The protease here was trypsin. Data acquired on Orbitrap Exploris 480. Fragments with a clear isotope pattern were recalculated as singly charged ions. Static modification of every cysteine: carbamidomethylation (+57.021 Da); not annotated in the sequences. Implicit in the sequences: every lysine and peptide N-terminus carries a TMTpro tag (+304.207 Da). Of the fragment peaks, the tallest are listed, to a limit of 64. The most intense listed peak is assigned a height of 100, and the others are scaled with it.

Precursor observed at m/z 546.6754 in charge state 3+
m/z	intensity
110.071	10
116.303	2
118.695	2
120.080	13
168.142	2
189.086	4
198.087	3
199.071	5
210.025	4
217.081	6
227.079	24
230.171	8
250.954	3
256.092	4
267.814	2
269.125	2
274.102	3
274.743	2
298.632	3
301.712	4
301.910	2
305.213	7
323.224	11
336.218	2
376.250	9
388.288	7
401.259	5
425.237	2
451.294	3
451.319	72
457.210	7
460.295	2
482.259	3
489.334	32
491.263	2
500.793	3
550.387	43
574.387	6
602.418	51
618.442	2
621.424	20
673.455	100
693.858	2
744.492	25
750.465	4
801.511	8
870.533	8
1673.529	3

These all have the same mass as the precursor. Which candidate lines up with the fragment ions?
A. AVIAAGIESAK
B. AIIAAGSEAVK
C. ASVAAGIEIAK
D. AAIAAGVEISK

B, sequence AIIAAGSEAVK.

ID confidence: very strong
Peak annotations: 451.319 y1; 550.387 y2; 621.424 y3; 750.465 y4; 376.250 b1; 489.334 b2; 602.418 b3; 673.455 b4; 744.492 b5; 801.511 b6; 870.533 b7-18; 189.086 int SE-28; 199.071 int SE-18; 217.081 int SE; 256.092 int GSE-18; 274.102 int GSE; 305.213 cleaved tag